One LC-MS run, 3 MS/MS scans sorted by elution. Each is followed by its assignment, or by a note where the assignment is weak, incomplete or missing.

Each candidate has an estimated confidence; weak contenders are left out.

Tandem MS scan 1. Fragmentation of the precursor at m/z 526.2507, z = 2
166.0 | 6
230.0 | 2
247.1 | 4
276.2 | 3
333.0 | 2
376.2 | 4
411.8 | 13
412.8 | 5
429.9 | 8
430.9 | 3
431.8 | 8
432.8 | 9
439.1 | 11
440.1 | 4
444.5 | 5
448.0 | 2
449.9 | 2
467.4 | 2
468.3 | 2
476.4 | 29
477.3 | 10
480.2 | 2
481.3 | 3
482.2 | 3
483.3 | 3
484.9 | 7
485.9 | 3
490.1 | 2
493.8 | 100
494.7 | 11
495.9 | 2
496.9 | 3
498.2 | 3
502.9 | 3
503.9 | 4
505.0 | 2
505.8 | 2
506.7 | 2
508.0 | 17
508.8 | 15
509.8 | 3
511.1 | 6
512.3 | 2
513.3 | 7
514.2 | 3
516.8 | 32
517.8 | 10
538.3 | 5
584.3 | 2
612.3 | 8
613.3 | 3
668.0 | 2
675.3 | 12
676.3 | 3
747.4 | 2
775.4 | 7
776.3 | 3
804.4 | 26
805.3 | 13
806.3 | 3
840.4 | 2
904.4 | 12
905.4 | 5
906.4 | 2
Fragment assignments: 276.2 (y2+), 439.1 (y3+), 538.3 (y4+), 675.3 (y5+), 804.4 (y6+), 476.4 (y7++), 247.1 (b2+), 376.2 (b3+), 513.3 (b4+), 612.3 (b5+), 775.4 (b6+), 904.4 (b7+), 516.8 (precursor-H2O++), 440.1 (y3+ isotope), 613.3 (b5+ isotope), 676.3 (y5+ isotope), 776.3 (b6+ isotope), 805.3 (y6+ isotope), 905.4 (b7+ isotope)
Peptide: VM[Oxidation]EHVYEK selected as M+1 (99%)
Calculated mass: 1049.4852 Da; Bond coverage: 7 of 7; Taxon: Mus musculus; Neutral mass: 1050.487 Da (M+1 peak); Stretches of unproven order: none

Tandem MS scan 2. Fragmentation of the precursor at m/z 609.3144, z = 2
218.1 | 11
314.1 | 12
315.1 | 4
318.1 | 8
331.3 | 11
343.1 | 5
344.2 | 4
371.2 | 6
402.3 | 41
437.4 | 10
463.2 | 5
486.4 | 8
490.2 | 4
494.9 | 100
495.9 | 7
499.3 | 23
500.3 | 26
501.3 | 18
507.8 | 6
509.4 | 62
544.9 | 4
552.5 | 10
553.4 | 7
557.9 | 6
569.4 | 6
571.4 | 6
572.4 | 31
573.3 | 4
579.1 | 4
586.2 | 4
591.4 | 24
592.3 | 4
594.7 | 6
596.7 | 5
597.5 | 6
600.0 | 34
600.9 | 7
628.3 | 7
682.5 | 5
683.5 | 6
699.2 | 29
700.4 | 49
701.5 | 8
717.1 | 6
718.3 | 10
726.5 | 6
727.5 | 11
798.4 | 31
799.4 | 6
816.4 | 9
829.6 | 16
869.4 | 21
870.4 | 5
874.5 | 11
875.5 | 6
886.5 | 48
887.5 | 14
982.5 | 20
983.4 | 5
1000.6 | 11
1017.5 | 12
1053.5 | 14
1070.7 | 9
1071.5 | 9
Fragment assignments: 218.1 (y2+), 331.3 (y3+), 402.3 (y4+), 501.3 (y5+), 572.4 (y6+), 700.4 (y7+), 829.6 (y8+), 886.5 (y9+), 1017.5 (y10+), 509.4 (y10++), 544.9 (y11++), 816.4 (b8+), 1000.6 (b10+), 1071.5 (b11+), 682.5 (y7-H2O+), 683.5 (y7-NH3+), 314.1 (b3-H2O+), 371.2 (b4-H2O+), 628.3 (b6-H2O+), 699.2 (b7-H2O+), 798.4 (b8-H2O+), 982.5 (b10-H2O+), 1053.5 (b11-H2O+), 490.2 (a5+), 500.3 (b5-H2O+ or y10-H2O++), 869.4 (y9-NH3+ or b9-H2O+), 600.0 (precursor-H2O++), 573.3 (y6+ isotope), 701.5 (y7+ isotope), 887.5 (y9+ isotope)
Peptide: Q[Deamidated]AMGEQAVALAK (99%)
Calculated mass: 1216.6122 Da; Precursor mass error: +1.7 ppm; Bond coverage: 11 of 11; Taxon: Mus musculus; Neutral mass: 1216.614 Da; Stretches of unproven order: none

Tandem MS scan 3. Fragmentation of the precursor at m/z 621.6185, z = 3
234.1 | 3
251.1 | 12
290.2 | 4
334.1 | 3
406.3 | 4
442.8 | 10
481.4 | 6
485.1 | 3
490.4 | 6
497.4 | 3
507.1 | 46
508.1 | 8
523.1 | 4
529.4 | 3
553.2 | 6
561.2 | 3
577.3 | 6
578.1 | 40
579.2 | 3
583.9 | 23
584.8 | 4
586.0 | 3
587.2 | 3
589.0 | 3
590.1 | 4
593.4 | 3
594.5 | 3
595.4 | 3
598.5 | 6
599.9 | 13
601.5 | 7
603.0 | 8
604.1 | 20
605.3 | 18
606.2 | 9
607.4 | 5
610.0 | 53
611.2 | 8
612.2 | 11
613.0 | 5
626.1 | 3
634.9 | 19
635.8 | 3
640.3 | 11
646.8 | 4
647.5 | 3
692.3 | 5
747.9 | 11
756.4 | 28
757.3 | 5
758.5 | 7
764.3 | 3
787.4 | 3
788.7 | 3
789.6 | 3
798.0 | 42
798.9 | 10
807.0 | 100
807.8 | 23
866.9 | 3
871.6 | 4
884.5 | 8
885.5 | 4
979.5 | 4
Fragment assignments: no ion series assigned
Peptide: no reliable match
Neutral mass: 1861.834 Da

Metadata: The sample was sourced from Mus musculus. The sample: strain: Neuro2a; material: cells; treatment: biotin; extract: streptavidin pull-down, SDS-PAGE gel slice, in-gel trypsin digest; method: nanoLC C18, LTQ-Orbitrap Velos Pro, data-dependent CID. Cleaved with trypsin. Fragment m/z values are accurate only to about 0.5.